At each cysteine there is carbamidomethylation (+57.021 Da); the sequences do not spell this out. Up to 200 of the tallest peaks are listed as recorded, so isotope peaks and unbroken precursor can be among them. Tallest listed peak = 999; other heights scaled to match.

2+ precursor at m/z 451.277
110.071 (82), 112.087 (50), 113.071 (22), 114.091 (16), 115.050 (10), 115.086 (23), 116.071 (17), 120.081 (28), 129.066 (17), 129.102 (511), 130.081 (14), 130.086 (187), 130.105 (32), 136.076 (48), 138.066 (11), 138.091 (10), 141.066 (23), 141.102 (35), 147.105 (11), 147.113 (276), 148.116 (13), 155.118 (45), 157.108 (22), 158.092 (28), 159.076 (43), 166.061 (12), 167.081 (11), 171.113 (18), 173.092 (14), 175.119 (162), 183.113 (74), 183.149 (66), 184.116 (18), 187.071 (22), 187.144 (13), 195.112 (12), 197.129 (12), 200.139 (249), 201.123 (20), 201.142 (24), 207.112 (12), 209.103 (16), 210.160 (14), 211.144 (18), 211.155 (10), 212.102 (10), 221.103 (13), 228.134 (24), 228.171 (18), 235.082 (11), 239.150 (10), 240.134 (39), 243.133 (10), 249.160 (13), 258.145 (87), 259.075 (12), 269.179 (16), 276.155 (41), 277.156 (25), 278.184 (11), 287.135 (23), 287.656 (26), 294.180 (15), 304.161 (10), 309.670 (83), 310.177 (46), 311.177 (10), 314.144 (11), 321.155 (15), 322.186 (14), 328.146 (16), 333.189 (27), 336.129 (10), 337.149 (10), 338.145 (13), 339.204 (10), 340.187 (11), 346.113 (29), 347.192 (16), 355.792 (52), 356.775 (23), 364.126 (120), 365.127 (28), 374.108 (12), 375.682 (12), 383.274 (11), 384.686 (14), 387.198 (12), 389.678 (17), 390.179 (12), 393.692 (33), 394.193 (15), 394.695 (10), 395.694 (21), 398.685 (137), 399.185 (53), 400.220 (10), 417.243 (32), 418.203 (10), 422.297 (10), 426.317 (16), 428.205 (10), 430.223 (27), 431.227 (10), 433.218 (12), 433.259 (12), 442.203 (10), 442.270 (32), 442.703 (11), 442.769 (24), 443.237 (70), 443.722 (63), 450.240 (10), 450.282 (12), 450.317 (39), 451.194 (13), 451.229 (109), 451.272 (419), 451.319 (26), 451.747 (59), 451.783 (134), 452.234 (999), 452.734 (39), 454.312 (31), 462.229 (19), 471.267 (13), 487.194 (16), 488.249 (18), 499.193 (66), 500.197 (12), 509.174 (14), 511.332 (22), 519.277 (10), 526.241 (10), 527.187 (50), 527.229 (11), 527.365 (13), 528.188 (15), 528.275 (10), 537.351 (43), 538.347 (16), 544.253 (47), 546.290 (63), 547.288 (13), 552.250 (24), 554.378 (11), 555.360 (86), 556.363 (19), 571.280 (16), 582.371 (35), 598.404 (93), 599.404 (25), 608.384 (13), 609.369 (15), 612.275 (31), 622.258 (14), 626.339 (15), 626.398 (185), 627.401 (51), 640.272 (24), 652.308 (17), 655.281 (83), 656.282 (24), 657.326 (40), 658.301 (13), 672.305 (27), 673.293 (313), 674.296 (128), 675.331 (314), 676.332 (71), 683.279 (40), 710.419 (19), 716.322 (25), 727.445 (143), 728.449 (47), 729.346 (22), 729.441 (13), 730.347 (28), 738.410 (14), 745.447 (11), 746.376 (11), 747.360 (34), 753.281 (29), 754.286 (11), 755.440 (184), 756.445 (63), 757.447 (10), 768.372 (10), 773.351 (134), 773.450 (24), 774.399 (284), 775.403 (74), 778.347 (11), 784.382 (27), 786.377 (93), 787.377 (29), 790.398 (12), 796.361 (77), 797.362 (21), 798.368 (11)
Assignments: 112.087 (immonium R-NH3) | 129.102 (y1-H2O) | 130.086 (y1-NH3) | 130.105 (y1-H2O iso1) | 147.113 (y1) | 148.116 (y1 iso1) | 258.145 (y2-H2O) | 269.179 (b5-H2O++) | 276.155 (y2) | 278.184 (b5++) | 347.192 (y3) | 383.274 (b3) | 426.317 (a4) | 442.270 (precursor-H2O++) | 442.769 (precursor-H2O++ iso1) | 454.312 (b4) | 519.277 (y5) | 527.365 (a5) | 537.351 (b5-H2O) | 555.360 (b5) | 556.363 (b5 iso1) | 598.404 (a6) | 599.404 (a6 iso1) | 608.384 (b6-H2O) | 609.369 (b6-NH3) | 626.398 (b6) | 627.401 (b6 iso1) | 727.445 (a7) | 728.449 (a7 iso1) | 738.410 (b7-NH3) | 745.447 (y7) | 755.440 (b7) | 756.445 (b7 iso1) | 757.447 (b7 iso2)
Peptide: RIIATAEK
Match confidence: high, 98%
PTMs: none; Molecular formula: C39H72N12O12; Calculated mass: 900.5393 Da; Explained intensity: 25%; Backbone bonds with an ion: 6 of 7; Precursor neutral mass: 900.539 Da; Residues the ladder does not order: none
Likely co-fragmented peptide: KVEELER [z=2] - 175.119 (y1) | 228.171 (b2) | 304.161 (y2) | 417.243 (y3) | 546.290 (y4) | 675.331 (y5) | 774.399 (y6)

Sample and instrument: The sample was taken from Dehalobacter restrictus. Digestion: trypsin. The fragmentation method was HCD, and the measurements were made on Orbitrap Exploris 480.